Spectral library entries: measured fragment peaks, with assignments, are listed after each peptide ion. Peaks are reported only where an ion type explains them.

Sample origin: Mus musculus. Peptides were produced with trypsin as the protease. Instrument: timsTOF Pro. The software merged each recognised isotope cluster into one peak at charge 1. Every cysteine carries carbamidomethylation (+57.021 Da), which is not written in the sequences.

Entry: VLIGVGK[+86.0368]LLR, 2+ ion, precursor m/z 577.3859
213.158: 32 b2
326.248: 22 b3
383.266: 84 b4
386.260: 15 y6(2+)
401.286: 18 y3
414.771: 19 y7(2+)
454.337: 82 a5
482.338: 65 b5
539.347: 11 b6
615.419: 67 y4
672.440: 461 y5
753.488: 69 b7
771.507: 200 y6
828.530: 936 y7
866.563: 19 b8
941.616: 999 y8
979.654: 15 b9
1054.703: 62 y9
1153.768: 239 prec
Estimated confidence: probable, 90%